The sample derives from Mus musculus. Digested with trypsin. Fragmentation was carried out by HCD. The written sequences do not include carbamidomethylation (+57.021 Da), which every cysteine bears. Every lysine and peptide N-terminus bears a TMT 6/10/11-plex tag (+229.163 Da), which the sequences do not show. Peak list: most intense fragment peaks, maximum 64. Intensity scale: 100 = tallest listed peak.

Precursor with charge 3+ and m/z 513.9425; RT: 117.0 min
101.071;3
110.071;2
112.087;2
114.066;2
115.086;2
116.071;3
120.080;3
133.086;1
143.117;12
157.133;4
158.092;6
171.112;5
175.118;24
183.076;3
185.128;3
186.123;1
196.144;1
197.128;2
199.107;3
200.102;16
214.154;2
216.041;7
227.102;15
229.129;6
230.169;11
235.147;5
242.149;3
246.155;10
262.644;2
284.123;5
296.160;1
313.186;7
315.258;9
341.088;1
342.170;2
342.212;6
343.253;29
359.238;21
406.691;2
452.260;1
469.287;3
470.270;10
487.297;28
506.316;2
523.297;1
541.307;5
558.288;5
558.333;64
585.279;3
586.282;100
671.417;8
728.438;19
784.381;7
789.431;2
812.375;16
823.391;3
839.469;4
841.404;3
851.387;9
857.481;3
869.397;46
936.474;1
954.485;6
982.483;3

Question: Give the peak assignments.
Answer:
175.118	y(1)
246.155	y(2)
359.238	y(3)
487.297	y(4)
558.333	y(5)
671.417	y(6)
728.438	y(7)
857.481	y(8)
343.253	b(1)
586.282	b(2)
812.375	b(4)
869.397	b(5)
982.483	b(6)
158.092	y(1)-NH3
229.129	y(2)-NH3
342.212	y(3)-NH3
469.287	y(4)-H2O
470.270	y(4)-NH3
541.307	y(5)-NH3
839.469	y(8)-H2O
851.387	b(5)-H2O
315.258	a(1)
558.288	a(2)
784.381	a(4)
841.404	a(5)
954.485	a(6)
143.117	GL-CO internal
157.133	LA-CO internal
171.112	GL internal
185.128	LA internal
199.107	PE-CO internal
200.102	AQ internal
214.154	QL-CO internal
227.102	PE internal
242.149	QL internal
284.123	PEG internal
313.186	LAQ internal
341.088	Y(+79.97)P internal
101.071	imm(Q)
112.087	imm(R-NH3)
216.041	imm(Y(ph))
230.169	cleaved tag

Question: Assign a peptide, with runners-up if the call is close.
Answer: {"LY(+79.97)PEGLAQLAR": 0.99}

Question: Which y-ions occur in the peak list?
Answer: y1, y2, y3, y4, y5, y6, y7 and y8.

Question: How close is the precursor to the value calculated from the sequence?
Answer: Using the theoretical m/z of 513.9426, one obtains an error of -0.3 ppm.

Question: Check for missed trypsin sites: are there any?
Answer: The peptide contains none.

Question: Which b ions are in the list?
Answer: b1, b2, b4, b5 and b6.